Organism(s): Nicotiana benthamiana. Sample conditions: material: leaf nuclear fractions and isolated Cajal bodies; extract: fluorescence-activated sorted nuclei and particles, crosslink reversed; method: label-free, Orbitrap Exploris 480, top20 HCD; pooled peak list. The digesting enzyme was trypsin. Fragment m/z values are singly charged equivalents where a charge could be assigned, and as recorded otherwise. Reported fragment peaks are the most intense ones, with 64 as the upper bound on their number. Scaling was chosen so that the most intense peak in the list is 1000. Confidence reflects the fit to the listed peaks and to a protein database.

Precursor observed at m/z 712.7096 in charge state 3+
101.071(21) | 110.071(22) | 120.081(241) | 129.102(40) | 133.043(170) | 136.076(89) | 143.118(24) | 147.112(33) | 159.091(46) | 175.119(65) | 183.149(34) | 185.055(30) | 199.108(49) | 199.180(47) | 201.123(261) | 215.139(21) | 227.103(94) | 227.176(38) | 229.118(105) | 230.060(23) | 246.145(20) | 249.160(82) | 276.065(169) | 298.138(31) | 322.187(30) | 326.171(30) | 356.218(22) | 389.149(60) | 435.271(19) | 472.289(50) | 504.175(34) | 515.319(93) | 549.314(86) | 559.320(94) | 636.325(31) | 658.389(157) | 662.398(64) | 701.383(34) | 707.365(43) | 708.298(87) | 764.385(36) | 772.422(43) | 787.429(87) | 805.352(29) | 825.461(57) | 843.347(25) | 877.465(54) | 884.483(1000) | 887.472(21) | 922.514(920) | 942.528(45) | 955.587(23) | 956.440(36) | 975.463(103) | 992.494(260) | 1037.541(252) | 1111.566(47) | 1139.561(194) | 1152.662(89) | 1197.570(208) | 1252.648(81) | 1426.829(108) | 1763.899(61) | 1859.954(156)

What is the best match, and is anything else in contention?
WAQHLAGIDFLPEVSPSLR - 99%

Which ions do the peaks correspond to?
m/z 884.483: y8
m/z 992.494: b9
m/z 120.081: imm(F)
m/z 1139.561: b10
m/z 658.389: y6
m/z 975.463: b9-NH3
m/z 559.320: y5
m/z 787.429: y7
m/z 1252.648: b11
m/z 175.119: y1
m/z 877.465: b8
m/z 472.289: y4
m/z 1111.566: a10
m/z 159.091: imm(W)
m/z 707.365: b6
m/z 764.385: b7
m/z 636.325: b5
m/z 326.171: PEV internal
m/z 322.187: HLA internal
m/z 110.071: imm(H)
m/z 101.071: imm(Q)

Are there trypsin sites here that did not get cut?
No.